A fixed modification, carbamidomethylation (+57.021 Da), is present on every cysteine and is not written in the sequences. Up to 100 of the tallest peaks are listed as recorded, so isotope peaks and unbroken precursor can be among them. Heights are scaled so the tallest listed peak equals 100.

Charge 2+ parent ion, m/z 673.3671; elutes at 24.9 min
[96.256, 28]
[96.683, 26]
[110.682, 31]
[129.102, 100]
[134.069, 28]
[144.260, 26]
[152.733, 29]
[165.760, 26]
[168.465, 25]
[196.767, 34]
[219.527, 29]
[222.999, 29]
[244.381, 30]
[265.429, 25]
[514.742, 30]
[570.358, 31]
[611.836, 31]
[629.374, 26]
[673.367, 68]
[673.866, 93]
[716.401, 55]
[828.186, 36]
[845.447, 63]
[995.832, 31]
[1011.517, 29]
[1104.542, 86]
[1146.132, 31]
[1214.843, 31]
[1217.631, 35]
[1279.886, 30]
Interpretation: KLMQESGVAVQR (confidence 90%)
PTMs: none
Molecular formula: C56H100N18O18S
Precursor mass error: +0.9 ppm
Share of listed intensity explained: 36%
Bond coverage: 5 of 11
Protein match: Succinate--CoA ligase [GDP-forming] subunit beta, mitochondrial (SUCLG2, A0A8P4GB30)
Protein positions: 47-58
Taxon: Dicentrarchus labrax
Order taken from the database: M3-Q4, G7-R12
Peak annotations:
629.374  y6
673.367  prec²⁺
673.866  prec²⁺ iso1
716.401  y7
845.447  y8
1104.542  y10
1217.631  y11

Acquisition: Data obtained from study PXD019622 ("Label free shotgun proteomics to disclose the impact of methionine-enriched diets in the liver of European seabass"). The analysed material came from Dicentrarchus labrax. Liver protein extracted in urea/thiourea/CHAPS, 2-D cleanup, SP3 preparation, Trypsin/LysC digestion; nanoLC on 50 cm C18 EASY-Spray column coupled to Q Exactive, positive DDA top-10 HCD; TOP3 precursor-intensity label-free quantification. Conditions of this sample: material: liver; time: 85 days of feeding. Enzymatic digestion was performed using trypsin. The instrument was Q Exactive.